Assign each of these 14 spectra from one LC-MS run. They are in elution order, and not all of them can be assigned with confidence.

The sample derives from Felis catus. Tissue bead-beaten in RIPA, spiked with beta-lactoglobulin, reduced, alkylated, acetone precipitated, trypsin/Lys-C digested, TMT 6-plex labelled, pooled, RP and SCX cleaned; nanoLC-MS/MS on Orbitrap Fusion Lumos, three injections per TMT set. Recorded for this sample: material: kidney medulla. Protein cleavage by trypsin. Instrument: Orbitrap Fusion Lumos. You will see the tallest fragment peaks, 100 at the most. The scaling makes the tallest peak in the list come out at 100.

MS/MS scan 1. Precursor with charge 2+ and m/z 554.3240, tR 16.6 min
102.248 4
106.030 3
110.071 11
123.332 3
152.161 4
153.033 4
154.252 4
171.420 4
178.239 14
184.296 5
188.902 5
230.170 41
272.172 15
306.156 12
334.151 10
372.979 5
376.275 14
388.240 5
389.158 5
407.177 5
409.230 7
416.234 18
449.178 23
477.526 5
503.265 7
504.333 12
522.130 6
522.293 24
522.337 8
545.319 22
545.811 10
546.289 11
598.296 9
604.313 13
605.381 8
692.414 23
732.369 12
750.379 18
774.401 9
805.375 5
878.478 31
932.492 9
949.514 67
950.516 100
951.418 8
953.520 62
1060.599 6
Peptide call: [+229.1629]-ADSTGAK[+229.1629], 0.90
Identified fragments: 376.275 = y1; 504.333 = y3; 605.381 = y4; 692.414 = y5; 416.234 = b2; 503.265 = b3; 604.313 = b4; 732.369 = b6; 388.240 = a2; 545.319 = precursor-H2O(2+); 545.811 = precursor-NH3(2+); 230.170 = tag ion

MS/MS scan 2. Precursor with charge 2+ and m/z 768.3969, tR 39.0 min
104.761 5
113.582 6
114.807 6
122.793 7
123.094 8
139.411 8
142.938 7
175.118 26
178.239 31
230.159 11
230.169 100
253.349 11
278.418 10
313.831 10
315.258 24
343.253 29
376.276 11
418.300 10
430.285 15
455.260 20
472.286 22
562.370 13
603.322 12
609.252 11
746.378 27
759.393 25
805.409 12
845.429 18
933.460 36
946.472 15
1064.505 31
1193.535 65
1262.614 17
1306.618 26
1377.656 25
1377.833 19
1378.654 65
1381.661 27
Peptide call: [+229.1629]-ISC[+57.0215]TGGQMPTVR, 0.99
Identified fragments: 175.118 = y1; 472.286 = y4; 603.322 = y5; 845.429 = y8; 946.472 = y9; 1193.535 = y11; 343.253 = b1; 430.285 = b2; 805.409 = b6; 933.460 = b7; 1064.505 = b8; 1262.614 = b10; 455.260 = y4-NH3; 315.258 = a1; 759.393 = precursor-H2O(2+); 230.169 = tag ion

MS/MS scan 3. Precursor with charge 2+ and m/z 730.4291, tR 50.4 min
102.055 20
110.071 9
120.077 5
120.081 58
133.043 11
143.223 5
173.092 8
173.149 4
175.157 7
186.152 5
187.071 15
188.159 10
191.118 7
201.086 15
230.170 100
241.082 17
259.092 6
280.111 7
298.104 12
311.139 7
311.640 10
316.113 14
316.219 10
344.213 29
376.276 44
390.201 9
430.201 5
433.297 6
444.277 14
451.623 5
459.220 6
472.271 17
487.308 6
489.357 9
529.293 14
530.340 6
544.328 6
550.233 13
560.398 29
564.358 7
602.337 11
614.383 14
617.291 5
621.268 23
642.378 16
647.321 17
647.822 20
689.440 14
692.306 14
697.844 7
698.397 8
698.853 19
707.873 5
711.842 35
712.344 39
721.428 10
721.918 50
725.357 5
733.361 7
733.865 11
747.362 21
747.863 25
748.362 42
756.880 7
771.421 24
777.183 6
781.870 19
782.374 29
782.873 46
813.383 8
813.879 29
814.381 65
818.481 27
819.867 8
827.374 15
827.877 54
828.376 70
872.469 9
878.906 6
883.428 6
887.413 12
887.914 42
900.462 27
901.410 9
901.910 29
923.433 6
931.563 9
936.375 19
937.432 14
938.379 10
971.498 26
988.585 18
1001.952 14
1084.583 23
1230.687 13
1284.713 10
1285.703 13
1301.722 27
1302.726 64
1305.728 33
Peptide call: [+229.1629]-AVENQEALK[+229.1629], 0.90
Identified fragments: 376.276 = y1; 489.357 = y2; 560.398 = y3; 689.440 = y4; 771.421 = b5; 900.462 = b6; 971.498 = b7; 1084.583 = b8; 883.428 = b6-NH3; 872.469 = a6; 721.428 = precursor-H2O(2+); 721.918 = precursor-NH3(2+); 102.055 = imm E; 230.170 = tag ion

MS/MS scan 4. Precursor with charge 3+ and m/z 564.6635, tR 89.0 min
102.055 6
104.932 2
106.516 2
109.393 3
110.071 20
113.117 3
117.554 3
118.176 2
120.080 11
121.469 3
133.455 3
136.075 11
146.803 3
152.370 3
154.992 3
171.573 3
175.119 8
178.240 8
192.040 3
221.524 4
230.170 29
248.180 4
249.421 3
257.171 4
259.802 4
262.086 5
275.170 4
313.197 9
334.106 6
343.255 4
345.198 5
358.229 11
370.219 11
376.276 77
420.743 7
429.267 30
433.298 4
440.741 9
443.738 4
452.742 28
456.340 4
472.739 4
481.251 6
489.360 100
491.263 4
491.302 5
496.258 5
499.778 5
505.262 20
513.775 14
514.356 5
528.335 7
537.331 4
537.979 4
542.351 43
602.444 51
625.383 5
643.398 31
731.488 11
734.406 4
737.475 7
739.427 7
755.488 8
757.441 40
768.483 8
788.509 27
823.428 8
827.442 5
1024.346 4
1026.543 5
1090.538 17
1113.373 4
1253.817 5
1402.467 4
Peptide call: [+229.1629]-QALTNM[+15.9949]GEILK[+229.1629], 0.99
Identified fragments: 376.276 = y1; 489.360 = y2; 602.444 = y3; 731.488 = y4; 788.509 = y5; 358.229 = b1; 429.267 = b2; 542.351 = b3; 643.398 = b4; 757.441 = b5; 1090.538 = b8; 625.383 = b4-H2O; 739.427 = b5-H2O; 1026.543 = b8-CH4SO; 514.356 = a3; 262.086 = internal-NM[+15.9949]; 334.106 = internal-M[+15.9949]GE; 102.055 = imm E; 230.170 = tag ion

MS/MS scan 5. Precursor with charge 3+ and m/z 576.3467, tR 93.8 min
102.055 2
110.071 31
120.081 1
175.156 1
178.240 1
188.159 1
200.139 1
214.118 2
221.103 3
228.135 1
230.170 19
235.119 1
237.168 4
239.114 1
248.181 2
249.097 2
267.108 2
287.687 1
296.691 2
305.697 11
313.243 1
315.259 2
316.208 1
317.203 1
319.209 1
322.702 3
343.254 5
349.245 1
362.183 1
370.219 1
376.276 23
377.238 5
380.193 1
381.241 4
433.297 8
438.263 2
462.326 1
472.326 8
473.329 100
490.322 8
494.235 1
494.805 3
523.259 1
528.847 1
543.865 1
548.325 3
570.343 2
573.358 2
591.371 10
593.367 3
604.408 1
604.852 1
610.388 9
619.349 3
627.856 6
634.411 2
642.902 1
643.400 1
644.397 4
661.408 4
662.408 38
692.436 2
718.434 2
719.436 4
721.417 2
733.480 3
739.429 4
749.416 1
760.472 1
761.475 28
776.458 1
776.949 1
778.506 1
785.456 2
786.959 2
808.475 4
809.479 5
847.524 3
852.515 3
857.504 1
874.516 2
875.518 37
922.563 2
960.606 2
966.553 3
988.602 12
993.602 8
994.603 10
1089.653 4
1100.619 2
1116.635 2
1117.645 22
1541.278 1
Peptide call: [+229.1629]-FLTAVNLEHPK[+229.1629], 0.99
Identified fragments: 376.276 = y1; 473.329 = y2; 237.168 = y2(2+); 610.388 = y3; 305.697 = y3(2+); 739.429 = y4; 370.219 = y4(2+); 852.515 = y5; 966.553 = y6; 377.238 = b1; 490.322 = b2; 591.371 = b3; 662.408 = b4; 761.475 = b5; 875.518 = b6; 988.602 = b7; 1117.645 = b8; 627.856 = b9(2+); 593.367 = y3-NH3; 721.417 = y4-H2O; 573.358 = b3-H2O; 644.397 = b4-H2O; 857.504 = b6-H2O; 1100.619 = b8-NH3; 349.245 = a1; 462.326 = a2; 634.411 = a4; 733.480 = a5; 847.524 = a6; 960.606 = a7; 1089.653 = a8; 570.343 = precursor-H2O(3+); 200.139 = internal-NL-CO; 214.118 = internal-VN; 228.135 = internal-NL; 235.119 = internal-HP; 239.114 = internal-EH-CO; 249.097 = internal-EH-H2O; 267.108 = internal-EH; 362.183 = internal-LEH-H2O; 380.193 = internal-LEH; 494.235 = internal-NLEH; 102.055 = imm E; 110.071 = imm H; 120.081 = imm F; 230.170 = tag ion

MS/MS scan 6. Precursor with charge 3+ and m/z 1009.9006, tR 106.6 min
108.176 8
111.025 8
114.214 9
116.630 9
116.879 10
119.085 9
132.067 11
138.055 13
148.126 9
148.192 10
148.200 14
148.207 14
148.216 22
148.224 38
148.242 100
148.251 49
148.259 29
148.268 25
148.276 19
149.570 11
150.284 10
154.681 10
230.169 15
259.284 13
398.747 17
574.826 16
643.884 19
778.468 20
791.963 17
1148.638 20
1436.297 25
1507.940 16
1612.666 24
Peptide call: [+229.1629]-EQSGLSPK[+229.1629]PSLPEAPPVTSPPLAGGR, 0.60
Identified fragments: 1148.638 = y12; 574.826 = y12(2+); 791.963 = b11(2+); 230.169 = tag ion

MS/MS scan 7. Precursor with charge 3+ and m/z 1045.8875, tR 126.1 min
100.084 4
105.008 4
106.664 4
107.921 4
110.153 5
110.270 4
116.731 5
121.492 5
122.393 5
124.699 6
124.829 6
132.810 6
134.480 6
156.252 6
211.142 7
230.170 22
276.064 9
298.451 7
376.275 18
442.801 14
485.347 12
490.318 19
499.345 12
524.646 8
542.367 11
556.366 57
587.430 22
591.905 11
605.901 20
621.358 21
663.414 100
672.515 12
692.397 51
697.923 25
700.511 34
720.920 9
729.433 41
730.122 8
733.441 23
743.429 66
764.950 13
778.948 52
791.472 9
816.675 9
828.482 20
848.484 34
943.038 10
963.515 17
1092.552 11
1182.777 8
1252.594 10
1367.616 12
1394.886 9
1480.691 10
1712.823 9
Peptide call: [+229.1629]-K[+229.1629]IPSLNVDC[+57.0215]AVLDC[+57.0215]EDGVAMNK[+229.1629], 0.99
Identified fragments: 376.275 = y1; 490.318 = y2; 621.358 = y3; 692.397 = y4; 791.472 = y5; 848.484 = y6; 963.515 = y7; 1092.552 = y8; 1252.594 = y9; 1367.616 = y10; 1480.691 = y11; 587.430 = b1; 700.511 = b2; 442.801 = b4(2+); 499.345 = b5(2+); 556.366 = b6(2+); 605.901 = b7(2+); 663.414 = b8(2+); 743.429 = b9(2+); 778.948 = b10(2+); 828.482 = b11(2+); 672.515 = a2; 276.064 = internal-DC[+57.0215]; 230.170 = tag ion

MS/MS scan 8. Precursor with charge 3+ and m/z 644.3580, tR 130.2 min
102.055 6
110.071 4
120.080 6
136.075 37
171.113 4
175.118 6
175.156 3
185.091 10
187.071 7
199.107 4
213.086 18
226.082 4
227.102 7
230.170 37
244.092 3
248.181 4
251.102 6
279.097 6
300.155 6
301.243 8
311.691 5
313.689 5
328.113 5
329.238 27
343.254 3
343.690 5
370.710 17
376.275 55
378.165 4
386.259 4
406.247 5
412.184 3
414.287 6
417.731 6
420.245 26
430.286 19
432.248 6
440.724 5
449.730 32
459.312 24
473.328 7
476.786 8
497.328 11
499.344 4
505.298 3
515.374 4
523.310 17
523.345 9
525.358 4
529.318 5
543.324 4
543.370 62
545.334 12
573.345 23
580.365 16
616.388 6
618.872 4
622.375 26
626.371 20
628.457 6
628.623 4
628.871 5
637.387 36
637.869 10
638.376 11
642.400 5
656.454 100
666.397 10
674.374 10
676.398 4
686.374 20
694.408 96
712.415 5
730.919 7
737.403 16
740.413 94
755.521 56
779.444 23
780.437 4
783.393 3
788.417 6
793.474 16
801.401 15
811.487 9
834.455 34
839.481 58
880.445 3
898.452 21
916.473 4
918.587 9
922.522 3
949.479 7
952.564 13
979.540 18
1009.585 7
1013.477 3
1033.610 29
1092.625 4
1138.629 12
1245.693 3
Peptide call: [+229.1629]-VTLIVYDPDYM[+15.9949]K[+229.1629], 0.99
Identified fragments: 376.275 = y1; 523.310 = y2; 686.374 = y3; 343.690 = y3(2+); 801.401 = y4; 898.452 = y5; 449.730 = y5(2+); 1013.477 = y6; 329.238 = b1; 430.286 = b2; 543.370 = b3; 656.454 = b4; 755.521 = b5; 918.587 = b6; 1033.610 = b7; 1245.693 = b9; 459.312 = y2-CH4SO; 505.298 = y2-H2O; 622.375 = y3-CH4SO; 311.691 = y3-CH4SO(2+); 737.403 = y4-CH4SO; 783.393 = y4-H2O; 834.455 = y5-CH4SO; 880.445 = y5-H2O; 417.731 = y5-CH4SO(2+); 440.724 = y5-H2O(2+); 949.479 = y6-CH4SO; 525.358 = b3-H2O; 301.243 = a1; 515.374 = a3; 628.457 = a4; 328.113 = internal-DPD; 378.165 = internal-VYD; 136.075 = imm Y; 230.170 = tag ion
Probable second peptide in the scan: [+229.1629]-VPAENVLGEVGGGFK[+229.1629] (3+), giving 497.328 = b3; 523.345 = y2; 580.365 = y3; 626.371 = b4; 637.387 = y4; 694.408 = y5; 740.413 = b5; 793.474 = y6; 839.481 = b6; 922.522 = y7; 952.564 = b7; 979.540 = y8; 1009.585 = b8; 1092.625 = y9; 1138.629 = b9

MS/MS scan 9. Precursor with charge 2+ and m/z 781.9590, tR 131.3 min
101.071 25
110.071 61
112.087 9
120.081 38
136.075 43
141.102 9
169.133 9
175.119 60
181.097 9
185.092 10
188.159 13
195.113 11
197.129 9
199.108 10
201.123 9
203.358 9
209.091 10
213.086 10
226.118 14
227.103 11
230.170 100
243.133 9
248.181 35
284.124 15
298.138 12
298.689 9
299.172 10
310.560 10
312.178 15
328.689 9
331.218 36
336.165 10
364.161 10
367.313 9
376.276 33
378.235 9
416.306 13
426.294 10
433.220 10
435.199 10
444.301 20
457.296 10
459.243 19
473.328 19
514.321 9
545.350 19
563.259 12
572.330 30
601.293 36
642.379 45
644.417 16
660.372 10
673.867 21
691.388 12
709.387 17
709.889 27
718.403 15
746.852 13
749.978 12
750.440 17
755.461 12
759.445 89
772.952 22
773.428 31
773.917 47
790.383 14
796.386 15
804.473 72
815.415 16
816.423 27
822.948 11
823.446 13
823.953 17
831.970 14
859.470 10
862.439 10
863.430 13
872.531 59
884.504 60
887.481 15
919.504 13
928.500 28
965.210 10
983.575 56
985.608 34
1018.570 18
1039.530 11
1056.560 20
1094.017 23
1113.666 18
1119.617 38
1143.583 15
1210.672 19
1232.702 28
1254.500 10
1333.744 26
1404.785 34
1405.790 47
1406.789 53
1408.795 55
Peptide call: [+229.1629]-TLTVDLIQFQR, 0.99
Identified fragments: 175.119 = y1; 691.388 = y5; 804.473 = y6; 919.504 = y7; 1018.570 = y8; 1119.617 = y9; 1232.702 = y10; 331.218 = b1; 444.301 = b2; 545.350 = b3; 644.417 = b4; 759.445 = b5; 872.531 = b6; 985.608 = b7; 1113.666 = b8; 433.220 = y3-NH3; 426.294 = b2-H2O; 416.306 = a2; 772.952 = precursor-H2O(2+); 101.071 = imm Q; 112.087 = imm R-NH3; 120.081 = imm F; 230.170 = tag ion

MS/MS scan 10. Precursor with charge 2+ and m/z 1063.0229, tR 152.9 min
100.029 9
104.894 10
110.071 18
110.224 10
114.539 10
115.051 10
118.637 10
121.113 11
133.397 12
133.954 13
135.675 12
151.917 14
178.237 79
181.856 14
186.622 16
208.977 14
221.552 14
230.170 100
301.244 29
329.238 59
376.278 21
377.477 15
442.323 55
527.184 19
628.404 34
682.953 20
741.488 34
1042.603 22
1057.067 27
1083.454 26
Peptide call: [+229.1629]-VLWLWDC[+57.0215]DITTTGC[+57.0215]R, 0.90
Identified fragments: 1083.454 = y9; 329.238 = b1; 442.323 = b2; 628.404 = b3; 741.488 = b4; 1042.603 = b6; 301.244 = a1; 230.170 = tag ion

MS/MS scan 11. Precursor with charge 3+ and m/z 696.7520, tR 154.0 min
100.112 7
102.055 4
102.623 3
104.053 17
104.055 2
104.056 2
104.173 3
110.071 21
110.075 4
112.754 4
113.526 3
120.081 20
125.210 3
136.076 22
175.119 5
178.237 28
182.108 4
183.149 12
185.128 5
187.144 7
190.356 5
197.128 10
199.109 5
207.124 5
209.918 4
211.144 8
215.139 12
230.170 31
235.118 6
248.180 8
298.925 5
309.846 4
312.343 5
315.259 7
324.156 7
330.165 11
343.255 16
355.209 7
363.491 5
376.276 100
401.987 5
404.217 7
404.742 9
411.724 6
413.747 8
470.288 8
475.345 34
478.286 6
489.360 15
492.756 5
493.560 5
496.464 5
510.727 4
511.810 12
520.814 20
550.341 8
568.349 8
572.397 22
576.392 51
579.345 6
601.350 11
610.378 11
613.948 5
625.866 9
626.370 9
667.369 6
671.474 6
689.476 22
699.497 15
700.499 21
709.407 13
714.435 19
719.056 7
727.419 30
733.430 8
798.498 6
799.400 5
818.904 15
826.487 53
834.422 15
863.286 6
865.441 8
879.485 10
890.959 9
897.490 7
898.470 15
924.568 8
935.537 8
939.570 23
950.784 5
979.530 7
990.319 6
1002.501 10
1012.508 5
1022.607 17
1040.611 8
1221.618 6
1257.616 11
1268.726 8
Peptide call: [+229.1629]-IPEGTVLTLDMLTVK[+229.1629], 0.99
Identified fragments: 376.276 = y1; 475.345 = y2; 576.392 = y3; 689.476 = y4; 935.537 = y6; 343.255 = b1; 626.370 = b4; 727.419 = b5; 826.487 = b6; 939.570 = b7; 1040.611 = b8; 1268.726 = b10; 709.407 = b5-H2O; 1022.607 = b8-H2O; 315.259 = a1; 798.498 = a6; 330.165 = internal-TLD; 102.055 = imm E; 104.053 = imm M; 230.170 = tag ion

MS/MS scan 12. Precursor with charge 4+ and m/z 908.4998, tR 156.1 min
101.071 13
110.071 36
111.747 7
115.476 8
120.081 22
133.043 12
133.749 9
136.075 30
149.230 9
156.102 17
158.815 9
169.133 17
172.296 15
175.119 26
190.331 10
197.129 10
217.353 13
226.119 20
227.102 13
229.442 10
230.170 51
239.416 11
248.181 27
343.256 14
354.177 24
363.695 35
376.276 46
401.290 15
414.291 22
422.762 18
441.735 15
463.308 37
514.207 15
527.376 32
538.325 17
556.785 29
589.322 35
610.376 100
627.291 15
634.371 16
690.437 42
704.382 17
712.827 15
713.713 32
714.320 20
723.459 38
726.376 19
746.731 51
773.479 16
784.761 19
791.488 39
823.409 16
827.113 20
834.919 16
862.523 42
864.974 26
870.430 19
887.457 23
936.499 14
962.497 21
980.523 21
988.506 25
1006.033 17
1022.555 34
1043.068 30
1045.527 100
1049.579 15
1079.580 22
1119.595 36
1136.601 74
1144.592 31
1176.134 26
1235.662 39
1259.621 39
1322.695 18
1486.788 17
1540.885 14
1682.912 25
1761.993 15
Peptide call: [+229.1629]-LMDHVGTEPSIK[+229.1629]EDQVIQLMNAIFSK[+229.1629], 0.99
Identified fragments: 376.276 = y1; 463.308 = y2; 610.376 = y3; 723.459 = y4; 343.256 = b1; 589.322 = b3; 726.376 = b4; 363.695 = b4(2+); 441.735 = b6(2+); 556.785 = b8(2+); 1006.033 = b14(2+); 713.713 = b15(3+); 1119.595 = b16(2+); 746.731 = b16(3+); 1176.134 = b17(2+); 827.113 = b18(3+); 1022.555 = y7-NH3; 101.071 = imm Q; 110.071 = imm H; 120.081 = imm F; 230.170 = tag ion

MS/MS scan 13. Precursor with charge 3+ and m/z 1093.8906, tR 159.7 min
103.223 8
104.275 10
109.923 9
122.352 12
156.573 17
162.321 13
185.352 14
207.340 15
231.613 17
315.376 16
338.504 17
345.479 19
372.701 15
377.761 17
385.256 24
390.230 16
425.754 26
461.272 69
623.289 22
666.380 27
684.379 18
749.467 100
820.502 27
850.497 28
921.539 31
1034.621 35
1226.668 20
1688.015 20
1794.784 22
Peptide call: [+229.1629]-HEAVLAALFGEEVMEEMSEQAPGPLPLR, 0.90
Identified fragments: 385.256 = y3; 749.467 = y7; 820.502 = y8; 666.380 = b4; 390.230 = b5(2+); 850.497 = b6; 425.754 = b6(2+); 921.539 = b7; 461.272 = b7(2+); 1034.621 = b8; 684.379 = b11(2+)

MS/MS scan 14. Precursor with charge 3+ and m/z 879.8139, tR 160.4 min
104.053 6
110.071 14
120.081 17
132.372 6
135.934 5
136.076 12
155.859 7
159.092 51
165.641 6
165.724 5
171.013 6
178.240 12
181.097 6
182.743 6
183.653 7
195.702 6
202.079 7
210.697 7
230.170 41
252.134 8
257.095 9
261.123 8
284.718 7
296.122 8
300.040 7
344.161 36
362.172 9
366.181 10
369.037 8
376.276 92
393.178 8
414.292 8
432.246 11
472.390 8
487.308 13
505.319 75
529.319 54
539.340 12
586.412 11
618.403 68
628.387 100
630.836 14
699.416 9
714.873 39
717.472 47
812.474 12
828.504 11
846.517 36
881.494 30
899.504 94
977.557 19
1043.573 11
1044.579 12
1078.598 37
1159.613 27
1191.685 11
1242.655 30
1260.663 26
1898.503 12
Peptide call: [+229.1629]-ALDVPSSPYTWLTMEVLEK[+229.1629], 0.99
Identified fragments: 376.276 = y1; 505.319 = y2; 618.403 = y3; 717.472 = y4; 846.517 = y5; 977.557 = y6; 1078.598 = y7; 1191.685 = y8; 414.292 = b2; 529.319 = b3; 628.387 = b4; 812.474 = b6; 899.504 = b7; 1159.613 = b9; 1260.663 = b10; 487.308 = y2-H2O; 828.504 = y5-H2O; 881.494 = b7-H2O; 1242.655 = b10-H2O; 261.123 = internal-PY; 344.161 = internal-PYT-H2O; 362.172 = internal-PYT; 104.053 = imm M; 136.076 = imm Y; 159.092 = imm W; 230.170 = tag ion